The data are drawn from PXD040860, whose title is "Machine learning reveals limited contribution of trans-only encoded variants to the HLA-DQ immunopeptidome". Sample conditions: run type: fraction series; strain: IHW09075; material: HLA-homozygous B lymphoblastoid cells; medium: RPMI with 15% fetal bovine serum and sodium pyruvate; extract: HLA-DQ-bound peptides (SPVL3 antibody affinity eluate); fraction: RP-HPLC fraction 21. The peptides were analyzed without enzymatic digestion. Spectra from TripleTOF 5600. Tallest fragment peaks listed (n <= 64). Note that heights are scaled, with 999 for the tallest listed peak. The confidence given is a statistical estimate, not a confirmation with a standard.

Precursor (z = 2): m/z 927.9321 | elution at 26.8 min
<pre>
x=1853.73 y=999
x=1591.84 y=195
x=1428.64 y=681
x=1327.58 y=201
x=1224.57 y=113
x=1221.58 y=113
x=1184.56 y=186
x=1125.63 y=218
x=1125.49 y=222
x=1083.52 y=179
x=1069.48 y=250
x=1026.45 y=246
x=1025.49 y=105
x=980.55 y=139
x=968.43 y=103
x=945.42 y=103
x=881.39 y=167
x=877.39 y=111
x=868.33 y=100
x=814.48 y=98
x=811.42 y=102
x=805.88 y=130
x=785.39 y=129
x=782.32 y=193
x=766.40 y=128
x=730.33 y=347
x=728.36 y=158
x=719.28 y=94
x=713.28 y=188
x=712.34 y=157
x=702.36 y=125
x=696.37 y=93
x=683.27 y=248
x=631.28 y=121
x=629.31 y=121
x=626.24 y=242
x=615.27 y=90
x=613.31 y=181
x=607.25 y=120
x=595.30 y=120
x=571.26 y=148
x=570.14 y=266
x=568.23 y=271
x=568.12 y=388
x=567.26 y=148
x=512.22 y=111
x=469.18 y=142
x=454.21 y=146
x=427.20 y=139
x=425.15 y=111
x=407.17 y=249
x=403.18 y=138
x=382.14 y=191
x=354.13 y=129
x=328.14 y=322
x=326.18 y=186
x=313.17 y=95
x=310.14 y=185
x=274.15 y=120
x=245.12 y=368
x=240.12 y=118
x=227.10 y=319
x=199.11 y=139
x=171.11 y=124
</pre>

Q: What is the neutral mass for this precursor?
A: The calculation (m/z − 1.00728) × 2 returns 1853.850 Da.

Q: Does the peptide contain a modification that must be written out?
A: The answer is no.

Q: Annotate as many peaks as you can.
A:
y13: 1428.64
y2: 245.12
b7: 730.33
b3: 328.14
y2-H2O: 227.10
y9: 1026.45
y5: 626.24
y10: 1125.49
y12: 1327.58
internal HED: 382.14
y6: 713.28
b3-H2O: 310.14
b7-H2O: 712.34
internal SHED: 469.18
b4: 427.20
b2: 199.11
b15²⁺: 805.88
a7: 702.36
a2: 171.11
b6: 631.28
internal PEVTCV: 629.31
y11: 1224.57
y16²⁺: 877.39
b10-H2O: 1025.49
b8-H2O: 811.42

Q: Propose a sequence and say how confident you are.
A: {"TPEVTCVVVDVSHEDPE": "99%"}

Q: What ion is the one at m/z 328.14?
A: Ion b3 is the peak at m/z 328.14: the first 3 residues (TPE), charge 1+.

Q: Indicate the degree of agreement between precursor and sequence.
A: The calculated m/z comes out at 927.9249, for an error of +7.7 ppm.

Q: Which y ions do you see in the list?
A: y2, y5, y6, y9, y10, y11, y12, y13 and y16.

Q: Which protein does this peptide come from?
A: Immunoglobulin gamma-1 heavy chain (P0DOX5), residues 258 to 274 (shared; other genes: 3).